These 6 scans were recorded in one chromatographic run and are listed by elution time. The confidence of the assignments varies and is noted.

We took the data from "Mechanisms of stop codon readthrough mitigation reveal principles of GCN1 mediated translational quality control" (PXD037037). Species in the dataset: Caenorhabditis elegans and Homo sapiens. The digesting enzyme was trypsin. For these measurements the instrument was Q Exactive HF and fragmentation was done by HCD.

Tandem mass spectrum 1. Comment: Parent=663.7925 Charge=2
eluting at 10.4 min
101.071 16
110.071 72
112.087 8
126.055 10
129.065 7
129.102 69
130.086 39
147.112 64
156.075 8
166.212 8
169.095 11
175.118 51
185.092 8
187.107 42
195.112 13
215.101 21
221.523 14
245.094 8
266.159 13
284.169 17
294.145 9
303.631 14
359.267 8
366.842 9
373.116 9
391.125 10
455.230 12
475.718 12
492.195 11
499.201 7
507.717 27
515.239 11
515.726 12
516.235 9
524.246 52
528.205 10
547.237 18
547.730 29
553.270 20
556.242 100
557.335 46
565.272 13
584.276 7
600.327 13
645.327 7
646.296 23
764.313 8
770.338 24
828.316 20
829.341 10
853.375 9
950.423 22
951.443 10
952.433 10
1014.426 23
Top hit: VDPPM(+15.99)GEEGNHK via the M+1 peak (near certain)
Monoisotopic mass: 1324.5718 Da; Precursor neutral mass: 1325.570 Da (M+1 peak); Stretches of unproven order: V1-D2, P4-M5, G6-E7, G9-N10
Ions assigned: 110.071 imm. H | 129.102 y1-H2O | 130.086 y1-NH3 | 147.112 y1 | 187.107 a2 | 195.112 int(PP) | 215.101 b2 | 245.094 int(PM(+15.99)) | 266.159 y2-H2O | 284.169 y2 | 294.145 b3-H2O | 455.230 y4 | 475.718 y9-CH4SO 2+ | 499.201 y9-NH3 2+ | 507.717 y9 2+ | 547.237 y10-H2O 2+ | 547.730 y10-NH3 2+ | 556.242 b5 | 584.276 y5 | 770.338 y7 | 853.375 y8-CH4SO | 950.423 y9-CH4SO | 1014.426 y9

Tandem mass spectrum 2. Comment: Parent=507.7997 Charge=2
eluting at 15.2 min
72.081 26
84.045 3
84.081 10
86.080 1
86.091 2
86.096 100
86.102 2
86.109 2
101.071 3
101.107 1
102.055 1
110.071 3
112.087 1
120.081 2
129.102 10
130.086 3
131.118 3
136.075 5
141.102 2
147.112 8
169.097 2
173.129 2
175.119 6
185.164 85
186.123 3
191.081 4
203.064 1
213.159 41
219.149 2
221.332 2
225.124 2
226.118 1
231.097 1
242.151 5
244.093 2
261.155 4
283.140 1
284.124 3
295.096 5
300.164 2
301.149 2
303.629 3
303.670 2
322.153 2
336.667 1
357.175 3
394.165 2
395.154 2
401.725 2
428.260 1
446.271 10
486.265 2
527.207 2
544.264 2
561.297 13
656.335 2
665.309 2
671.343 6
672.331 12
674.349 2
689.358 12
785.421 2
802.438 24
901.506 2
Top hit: LVIQDK(+57.02)NK (likely)
Precursor neutral mass: 1013.585 Da
Ions assigned: 72.081 imm. V | 84.045 imm. Q-NH3 | 84.081 imm. K-NH3 | 86.096 imm. L/I | 101.071 imm. Q | 101.107 imm. K | 129.102 y1-H2O | 130.086 y1-NH3 | 147.112 y1 | 185.164 a2 | 213.159 b2 | 242.151 int(IQ) | 244.093 int(QD) | 261.155 y2 | 300.164 int(K(+57.02)N) | 301.149 int(DK(+57.02)) | 336.667 y5-NH3 2+ | 357.175 int(IQD) | 401.725 y6 2+ | 428.260 y3-H2O | 446.271 y3 | 544.264 y4-NH3 | 561.297 y4 | 671.343 y5-H2O | 672.331 y5-NH3 | 689.358 y5 | 785.421 y6-NH3 | 802.438 y6 | 901.506 y7

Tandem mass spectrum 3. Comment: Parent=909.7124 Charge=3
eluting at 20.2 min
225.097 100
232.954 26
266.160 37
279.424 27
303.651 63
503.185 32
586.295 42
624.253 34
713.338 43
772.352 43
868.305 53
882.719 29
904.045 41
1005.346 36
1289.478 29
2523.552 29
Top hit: HSDDNGQNHLEGQM(+15.99)NFNADSSQHK via the M+1 peak (likely); alternatively HSDDNGQNHLEGQM(+15.99)NFN(+0.98)ADSSQHK (long shot)
Precursor neutral mass: 2726.115 Da (M+1 peak)
Ions assigned (best match): 225.097 b2 | 266.160 y2-H2O | 503.185 b9 2+ | 586.295 y5 | 624.253 b11 2+ | 772.352 y7 | 868.305 b8

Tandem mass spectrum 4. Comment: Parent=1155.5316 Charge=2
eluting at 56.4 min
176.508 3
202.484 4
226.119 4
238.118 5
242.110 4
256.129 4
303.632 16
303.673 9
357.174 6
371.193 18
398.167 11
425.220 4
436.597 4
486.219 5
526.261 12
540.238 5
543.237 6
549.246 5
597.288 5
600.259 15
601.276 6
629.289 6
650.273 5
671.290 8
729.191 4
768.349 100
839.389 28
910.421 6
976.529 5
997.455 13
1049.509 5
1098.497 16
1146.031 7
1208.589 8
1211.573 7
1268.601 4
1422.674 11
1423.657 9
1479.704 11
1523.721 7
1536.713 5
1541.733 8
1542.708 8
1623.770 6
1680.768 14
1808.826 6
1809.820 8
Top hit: LM(+15.99)KC(+57.02)HGSGGSQQWTFGKNNR via the M+1 peak (likely)
Precursor neutral mass: 2309.049 Da (M+1 peak)
Ions assigned: 549.246 b4 | 1098.497 y19 2+ | 1146.031 p-H2O 2+ | 1422.674 y12 | 1479.704 y13 | 1623.770 y15

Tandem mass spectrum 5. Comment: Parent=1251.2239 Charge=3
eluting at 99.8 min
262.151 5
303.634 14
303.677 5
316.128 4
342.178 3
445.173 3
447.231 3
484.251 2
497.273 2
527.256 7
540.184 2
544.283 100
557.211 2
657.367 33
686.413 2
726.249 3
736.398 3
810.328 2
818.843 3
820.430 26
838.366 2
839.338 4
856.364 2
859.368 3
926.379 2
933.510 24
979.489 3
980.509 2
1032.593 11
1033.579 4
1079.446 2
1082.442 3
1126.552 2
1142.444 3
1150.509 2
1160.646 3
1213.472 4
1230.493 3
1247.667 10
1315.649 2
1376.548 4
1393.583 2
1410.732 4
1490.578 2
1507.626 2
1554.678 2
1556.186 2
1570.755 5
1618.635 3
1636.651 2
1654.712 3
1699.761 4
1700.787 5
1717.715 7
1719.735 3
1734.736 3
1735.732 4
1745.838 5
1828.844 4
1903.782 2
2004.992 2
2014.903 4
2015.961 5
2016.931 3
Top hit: QGM(+15.99)SHGELSSEAYNQVWEEC(+57.02)YSQVLYLPGQSR via the M+3 peak (toss-up); alternatively QGM(+15.99)SHGELSSEAYN(+0.98)QVWEEC(+57.02)YSQVLYLPGQSR via the M+2 peak (long shot); alternatively QGM(+15.99)SHGELSSEAYNQ(+0.98)VWEEC(+57.02)YSQVLYLPGQSR via the M+2 peak (long shot)
Precursor neutral mass: 3750.650 Da (M+3 peak)
Ions assigned (best match): 262.151 y2 | 316.128 int(WE) | 342.178 int(NQV) | 445.173 int(WEE) | 447.231 y4 | 527.256 y5-NH3 | 540.184 b5-NH3 | 544.283 y5 | 557.211 b5 | 657.367 y6 | 726.249 b7-NH3 | 820.430 y7 | 838.366 b8-H2O | 839.338 b8-NH3 | 856.364 b8 | 859.368 b16-NH3 2+ | 926.379 b9-NH3 | 933.510 y8 | 1032.593 y9 | 1142.444 b11-NH3 | 1160.646 y10 | 1213.472 b12-NH3 | 1230.493 b12 | 1247.667 y11 | 1376.548 b13-NH3 | 1393.583 b13 | 1410.732 y12 | 1490.578 b14-NH3 | 1507.626 b14 | 1570.755 y13 | 1618.635 b15-NH3 | 1699.761 y29-H2O 2+ | 1717.715 b16-NH3 | 1734.736 b16 | 1735.732 b30-NH3 2+ | 1828.844 y15 | 1903.782 b17-NH3 | 2014.903 y16

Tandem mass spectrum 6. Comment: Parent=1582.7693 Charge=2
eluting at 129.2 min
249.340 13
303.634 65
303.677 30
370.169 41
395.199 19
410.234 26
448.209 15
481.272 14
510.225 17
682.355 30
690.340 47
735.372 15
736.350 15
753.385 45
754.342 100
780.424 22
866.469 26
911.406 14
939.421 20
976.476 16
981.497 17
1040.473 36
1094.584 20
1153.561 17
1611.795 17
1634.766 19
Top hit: SNPAIQAAIDLTAGAAGGTAC(+57.02)VLTGQPFDTM(+15.99)K via the M+1 peak (very likely)
Monoisotopic mass: 3162.5325 Da; Precursor neutral mass: 3163.524 Da (M+1 peak); Stretches of unproven order: S1-A4, I5-A7, T12-V22, G25-Q26, P27-F28, T30-K32
Ions assigned: 370.169 b4 | 395.199 y3 | 510.225 y4 | 682.355 b7 | 690.340 y6-CH4SO | 735.372 b8-H2O | 736.350 b8-NH3 | 753.385 b8 | 754.342 y6 | 866.469 b9 | 939.421 y8 | 976.476 y9-CH4SO | 981.497 b10 | 1040.473 y9 | 1094.584 b11 | 1153.561 y10